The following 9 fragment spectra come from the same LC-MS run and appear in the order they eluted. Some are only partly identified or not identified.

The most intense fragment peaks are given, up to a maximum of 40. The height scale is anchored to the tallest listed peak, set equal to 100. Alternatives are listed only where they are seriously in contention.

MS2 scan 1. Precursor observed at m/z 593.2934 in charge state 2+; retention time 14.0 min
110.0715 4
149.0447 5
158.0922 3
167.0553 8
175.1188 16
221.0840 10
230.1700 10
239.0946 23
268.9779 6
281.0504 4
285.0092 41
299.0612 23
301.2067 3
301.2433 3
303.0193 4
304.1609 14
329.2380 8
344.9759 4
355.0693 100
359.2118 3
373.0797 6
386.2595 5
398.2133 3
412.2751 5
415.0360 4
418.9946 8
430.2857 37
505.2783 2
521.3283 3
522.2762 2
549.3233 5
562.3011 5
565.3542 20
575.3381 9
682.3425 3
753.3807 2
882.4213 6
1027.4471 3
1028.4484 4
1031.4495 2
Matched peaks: {"175.1188": "y1", "304.1609": "y2", "301.2067": "b1", "682.3425": "b4", "753.3807": "b5", "882.4213": "b6", "158.0922": "y1-NH3", "230.1700": "whole tag"}
Ranked matches:
1. [+229.1629]-AMYSAEER - probable

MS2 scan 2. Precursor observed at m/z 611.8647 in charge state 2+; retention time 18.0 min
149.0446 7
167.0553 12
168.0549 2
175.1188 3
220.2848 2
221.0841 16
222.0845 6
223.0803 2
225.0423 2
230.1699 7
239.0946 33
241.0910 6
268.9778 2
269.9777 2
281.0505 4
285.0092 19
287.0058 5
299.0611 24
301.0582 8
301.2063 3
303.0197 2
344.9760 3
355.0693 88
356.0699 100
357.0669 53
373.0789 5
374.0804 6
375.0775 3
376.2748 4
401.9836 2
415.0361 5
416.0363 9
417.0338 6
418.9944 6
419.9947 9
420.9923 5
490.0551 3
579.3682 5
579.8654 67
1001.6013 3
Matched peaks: {"376.2748": "y1", "301.2063": "b1", "579.8654": "parent-CH4SO++", "230.1699": "whole tag"}
Ranked matches:
1. [+229.1629]-AM[+15.9949]ALNTK[+229.1629] - probable

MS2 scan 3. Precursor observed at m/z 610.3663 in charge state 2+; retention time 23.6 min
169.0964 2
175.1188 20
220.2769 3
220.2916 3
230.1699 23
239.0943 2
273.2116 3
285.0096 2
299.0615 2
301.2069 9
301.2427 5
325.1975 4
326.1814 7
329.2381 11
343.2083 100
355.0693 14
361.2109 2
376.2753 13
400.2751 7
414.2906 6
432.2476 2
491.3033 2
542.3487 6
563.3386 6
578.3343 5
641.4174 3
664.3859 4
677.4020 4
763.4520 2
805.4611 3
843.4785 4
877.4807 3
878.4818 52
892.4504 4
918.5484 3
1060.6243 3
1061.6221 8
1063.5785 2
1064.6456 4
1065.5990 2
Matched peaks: {"376.2753": "y1", "361.2109": "b1", "432.2476": "b2", "230.1699": "whole tag"}
Ranked matches:
1. [+229.1629]-MALGQNK[+229.1629] - possible
Probably co-isolated: [+229.1629]-ALQVSDK[+229.1629], 2+, precursor 609.88. Ions: b2 414.2906, y2 491.3033, b3 542.3487, y3 578.3343, b4 641.4174, y4 677.4020, y5 805.4611, b6 843.4785, y6 918.5484

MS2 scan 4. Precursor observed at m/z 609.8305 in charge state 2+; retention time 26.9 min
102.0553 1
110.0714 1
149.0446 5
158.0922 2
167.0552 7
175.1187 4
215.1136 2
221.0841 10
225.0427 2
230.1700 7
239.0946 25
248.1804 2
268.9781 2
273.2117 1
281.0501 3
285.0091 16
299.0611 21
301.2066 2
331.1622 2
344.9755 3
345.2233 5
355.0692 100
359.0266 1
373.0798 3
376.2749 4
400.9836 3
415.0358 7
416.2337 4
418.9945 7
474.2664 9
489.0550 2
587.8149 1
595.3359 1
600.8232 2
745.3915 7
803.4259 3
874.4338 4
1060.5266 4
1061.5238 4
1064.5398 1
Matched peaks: {"175.1187": "y1", "345.2233": "y3", "474.2664": "y4", "803.4259": "y7", "301.2066": "b1", "416.2337": "b2", "745.3915": "b5", "874.4338": "b6", "158.0922": "y1-NH3", "215.1136": "y2-NH3", "273.2117": "a1", "600.8232": "parent-H2O++", "102.0553": "imm(E)", "230.1700": "whole tag"}
Ranked matches:
1. [+229.1629]-ADTLDELGR - confident

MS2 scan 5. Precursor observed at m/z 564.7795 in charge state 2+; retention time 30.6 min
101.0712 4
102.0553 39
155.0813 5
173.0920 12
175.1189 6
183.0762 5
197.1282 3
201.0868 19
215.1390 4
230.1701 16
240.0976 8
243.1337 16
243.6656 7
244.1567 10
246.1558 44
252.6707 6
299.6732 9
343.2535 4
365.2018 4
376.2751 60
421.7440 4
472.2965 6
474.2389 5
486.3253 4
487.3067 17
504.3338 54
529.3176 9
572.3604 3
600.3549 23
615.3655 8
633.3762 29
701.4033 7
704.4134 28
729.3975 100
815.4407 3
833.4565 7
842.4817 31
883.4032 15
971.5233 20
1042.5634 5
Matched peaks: {"175.1189": "y1", "246.1558": "y2", "474.2389": "b2", "883.4032": "b5", "102.0553": "imm(E)", "230.1701": "whole tag"}
Ranked matches:
1. [+229.1629]-EDFFDAR - probable

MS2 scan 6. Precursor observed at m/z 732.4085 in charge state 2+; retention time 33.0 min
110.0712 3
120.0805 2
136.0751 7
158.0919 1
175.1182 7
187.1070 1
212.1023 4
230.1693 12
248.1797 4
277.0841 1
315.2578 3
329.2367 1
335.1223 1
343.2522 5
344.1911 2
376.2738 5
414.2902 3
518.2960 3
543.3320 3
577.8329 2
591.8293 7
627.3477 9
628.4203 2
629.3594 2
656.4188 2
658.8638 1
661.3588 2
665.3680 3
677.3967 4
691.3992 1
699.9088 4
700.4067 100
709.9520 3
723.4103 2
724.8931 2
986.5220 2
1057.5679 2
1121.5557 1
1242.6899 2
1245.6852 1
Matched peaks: {"175.1182": "y1", "661.3588": "y7", "1121.5557": "y11", "343.2522": "b1", "414.2902": "b2", "543.3320": "b3", "656.4188": "b4", "158.0919": "y1-NH3", "344.1911": "y3-NH3", "986.5220": "b8-H2O", "315.2578": "a1", "628.4203": "a4", "700.4067": "parent-CH4SO++", "230.1693": "whole tag"}
Ranked matches:
1. [+229.1629]-LAELM[+15.9949]GGSVSVR - probable

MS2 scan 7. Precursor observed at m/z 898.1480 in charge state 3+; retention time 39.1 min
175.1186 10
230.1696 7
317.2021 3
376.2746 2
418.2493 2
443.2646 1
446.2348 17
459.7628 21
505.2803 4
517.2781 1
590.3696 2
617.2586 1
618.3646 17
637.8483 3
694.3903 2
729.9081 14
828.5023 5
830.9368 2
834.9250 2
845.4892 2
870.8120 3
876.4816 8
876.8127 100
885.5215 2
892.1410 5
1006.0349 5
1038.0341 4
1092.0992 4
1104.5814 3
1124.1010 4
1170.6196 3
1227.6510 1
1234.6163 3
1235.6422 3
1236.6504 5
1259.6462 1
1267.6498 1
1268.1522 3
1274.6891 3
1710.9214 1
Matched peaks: {"175.1186": "y1", "446.2348": "y4", "459.7628": "y6++", "517.2781": "y7++", "1104.5814": "y8", "1274.6891": "y10", "637.8483": "y10++", "694.3903": "y11++", "729.9081": "y12++", "830.9368": "y14++", "1038.0341": "y18++", "317.2021": "b1", "418.2493": "b2", "505.2803": "b3", "618.3646": "b4", "828.5023": "b6", "885.5215": "b7", "1234.6163": "b10", "1124.1010": "b18++", "1259.6462": "b21++", "1006.0349": "y18-CH4SO++", "1170.6196": "b10-CH4SO", "590.3696": "a4", "876.8127": "parent-CH4SO+++", "892.1410": "parent-H2O+++", "617.2586": "internal PIGM[+15.9949]SD", "230.1696": "whole tag"}
Ranked matches:
1. [+229.1629]-STSLPIGM[+15.9949]SDALGIADK[+229.1629]DAAER - confident

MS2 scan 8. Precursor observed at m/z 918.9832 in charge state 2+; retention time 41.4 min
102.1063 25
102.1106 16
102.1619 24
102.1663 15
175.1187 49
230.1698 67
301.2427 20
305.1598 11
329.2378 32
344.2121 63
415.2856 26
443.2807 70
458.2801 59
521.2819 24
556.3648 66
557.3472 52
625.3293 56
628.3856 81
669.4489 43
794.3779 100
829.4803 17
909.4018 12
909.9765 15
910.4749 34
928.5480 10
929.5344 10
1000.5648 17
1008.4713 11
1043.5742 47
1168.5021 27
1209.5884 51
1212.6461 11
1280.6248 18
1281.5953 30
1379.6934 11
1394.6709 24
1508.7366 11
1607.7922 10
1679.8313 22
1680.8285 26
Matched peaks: {"175.1187": "y1", "521.2819": "y4", "794.3779": "y7", "909.4018": "y8", "1008.4713": "y9", "1168.5021": "y10", "1281.5953": "y11", "1394.6709": "y12", "344.2121": "b1", "443.2807": "b2", "556.3648": "b3", "669.4489": "b4", "829.4803": "b5", "928.5480": "b6", "1043.5742": "b7", "305.1598": "y2-NH3", "415.2856": "a2", "909.9765": "parent-H2O++", "230.1698": "whole tag"}
Ranked matches:
1. [+229.1629]-NVLLC[+57.0215]VDGSEQAFR - confident

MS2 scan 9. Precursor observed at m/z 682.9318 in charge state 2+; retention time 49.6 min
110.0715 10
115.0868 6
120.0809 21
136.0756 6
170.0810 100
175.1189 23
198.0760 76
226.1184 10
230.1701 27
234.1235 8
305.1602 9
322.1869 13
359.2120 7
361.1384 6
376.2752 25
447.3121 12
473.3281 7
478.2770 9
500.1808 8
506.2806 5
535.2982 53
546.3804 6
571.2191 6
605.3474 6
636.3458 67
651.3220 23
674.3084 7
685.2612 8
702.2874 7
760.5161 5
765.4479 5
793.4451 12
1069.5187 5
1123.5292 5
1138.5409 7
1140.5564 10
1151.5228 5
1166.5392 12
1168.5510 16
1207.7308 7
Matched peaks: {"376.2752": "y1", "760.5161": "y5", "359.2120": "b1", "506.2806": "b2", "605.3474": "b3", "120.0809": "imm(F)", "230.1701": "whole tag"}
Ranked matches:
1. [+229.1629]-EFVASLLK[+229.1629] - probable

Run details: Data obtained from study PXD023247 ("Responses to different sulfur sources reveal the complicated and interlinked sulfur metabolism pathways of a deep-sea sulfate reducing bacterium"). Organism(s): Oceanidesulfovibrio marinus. Recorded for this sample: run type: fraction series; strain: CS1; material: cells. Proteins were cut into peptides with trypsin. Data were collected with HCD fragmentation on Q Exactive Plus.